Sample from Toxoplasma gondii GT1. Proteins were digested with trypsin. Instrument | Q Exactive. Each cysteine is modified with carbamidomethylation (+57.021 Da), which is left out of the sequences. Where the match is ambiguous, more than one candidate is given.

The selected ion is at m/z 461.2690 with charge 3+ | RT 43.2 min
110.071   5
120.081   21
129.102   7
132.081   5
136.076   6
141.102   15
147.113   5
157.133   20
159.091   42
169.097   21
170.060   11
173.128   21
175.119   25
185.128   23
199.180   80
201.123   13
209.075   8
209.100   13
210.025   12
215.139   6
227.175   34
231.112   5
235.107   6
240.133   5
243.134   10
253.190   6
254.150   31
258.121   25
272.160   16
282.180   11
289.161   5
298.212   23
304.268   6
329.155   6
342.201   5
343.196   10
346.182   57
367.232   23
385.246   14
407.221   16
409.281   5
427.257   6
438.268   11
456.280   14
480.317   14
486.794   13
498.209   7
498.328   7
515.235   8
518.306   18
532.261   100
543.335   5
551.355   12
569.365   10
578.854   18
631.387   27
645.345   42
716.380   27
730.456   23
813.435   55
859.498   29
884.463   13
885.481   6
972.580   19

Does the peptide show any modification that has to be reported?
No, nothing to report.

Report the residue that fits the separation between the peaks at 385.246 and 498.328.
Here the gap is 113.082, a match for leucine or isoleucine (L/I) with its residue mass of 113.084.

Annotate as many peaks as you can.
m/z 175.12: y1
m/z 289.16: y2
m/z 346.18: y3
m/z 532.26: y4
m/z 645.35: y5
m/z 716.38: y6
m/z 813.44: y7
m/z 407.22: y7^2
m/z 884.46: y8
m/z 227.18: b2
m/z 298.21: b3
m/z 385.25: b4
m/z 498.33: b5
m/z 569.37: b6
m/z 329.16: y3-NH3
m/z 515.24: y4-NH3
m/z 258.12: y4-NH3^2
m/z 367.23: b4-H2O
m/z 480.32: b5-H2O
m/z 551.36: b6-H2O
m/z 199.18: a2
m/z 141.10: internal AP-CO
m/z 157.13: internal LA-CO
m/z 169.10: internal AP
m/z 173.13: internal SI-CO
m/z 185.13: internal LA
m/z 201.12: internal SI
m/z 240.13: internal APA
m/z 254.15: internal LAS-H2O
m/z 272.16: internal LAS
m/z 282.18: internal IAP
m/z 343.20: internal ASIA
m/z 159.09: W immonium

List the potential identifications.
ILASIAPALWGNR
Confidence: 99%
Alternative assignments: -

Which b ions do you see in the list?
b2, b3, b4, b5 and b6.

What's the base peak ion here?
The peak at m/z 532.261 is y4: the last 4 residues (WGNR), charge 1+.

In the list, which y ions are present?
y1, y2, y3, y4, y5, y6, y7 and y8.

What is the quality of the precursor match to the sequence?
The m/z should be 461.2699 in theory, so the error is -1.9 ppm.